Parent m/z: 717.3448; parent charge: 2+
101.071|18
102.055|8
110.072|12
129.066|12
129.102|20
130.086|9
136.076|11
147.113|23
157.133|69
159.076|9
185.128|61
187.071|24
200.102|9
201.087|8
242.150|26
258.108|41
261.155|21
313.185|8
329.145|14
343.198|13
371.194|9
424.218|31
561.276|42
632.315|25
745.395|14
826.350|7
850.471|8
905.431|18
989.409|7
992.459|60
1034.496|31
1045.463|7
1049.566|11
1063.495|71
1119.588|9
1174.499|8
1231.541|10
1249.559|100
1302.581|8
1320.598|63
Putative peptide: IAGEASC[Carbamidomethyl]LAHYNK
How sure: confident, 99%
Modifications: carbamidomethylation on C7
Elemental formula: C61H96N18O20S
Calculated monoisotopic mass: 1432.6769 Da
Matched intensity: 89%
Cleavages seen: 12 of 12
Protein match: Histone H2B (si:dkey-261m9.19, X1WDH8)
Position in protein: 72-84
Protein's organism: Danio rerio
Measured neutral mass: 1432.675 Da
Matched peaks:
int(AG-CO)	101.071
Imm-E	102.055
Imm-H	110.072
int(AG)	129.066
y_1-H2O	129.102
y_1-NH3	130.086
Imm-Y	136.076
y_1	147.113
a_2	157.133
int(AS)	159.076
b_2	185.128
int(GE)	187.071
int(EA)	201.087
b_3	242.150
int(AGE)	258.108
y_2	261.155
int(AGEA)	329.145
a_4	343.198
b_4	371.194
y_3	424.218
y_4	561.276
y_5	632.315
y_6	745.395
y_7	905.431
y_8	992.459
y_9	1063.495
y_11-H2O	1231.541
y_11	1249.559
y_12-H2O	1302.581
y_12	1320.598

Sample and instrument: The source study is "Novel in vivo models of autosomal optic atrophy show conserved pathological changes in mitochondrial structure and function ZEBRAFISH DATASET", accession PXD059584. Sample: Danio rerio. Conditions of this sample: material: larval heads. Peptides were produced with trypsin as the protease. Instrument of acquisition: Q Exactive. Charge deconvolution was applied to those fragments whose charge was readable.